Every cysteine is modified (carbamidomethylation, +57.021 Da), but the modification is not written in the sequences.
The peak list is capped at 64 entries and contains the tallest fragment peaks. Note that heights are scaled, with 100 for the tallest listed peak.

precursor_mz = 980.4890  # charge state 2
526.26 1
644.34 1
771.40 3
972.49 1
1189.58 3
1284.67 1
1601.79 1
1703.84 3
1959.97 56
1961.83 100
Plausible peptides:
- GTVTGQVQGPEEK[hydroxyisobutyryl]VDAMK | long shot
- GTVTGQVQGPEEKVDAMK[hydroxyisobutyryl] | long shot
Too few site-determining ions to place the modification firmly.
Peaks accounted for under the best match: 1959.97: p; 1189.58: y10; 771.40: b8; 526.26: b6-H2O; 1601.79: y14

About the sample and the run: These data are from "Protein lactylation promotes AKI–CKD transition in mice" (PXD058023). Origin (species): Mus musculus. Recorded for this sample: material: kidney. The protease here was trypsin. Data were collected on timsTOF Pro. Charge deconvolution was applied to those fragments whose charge was readable.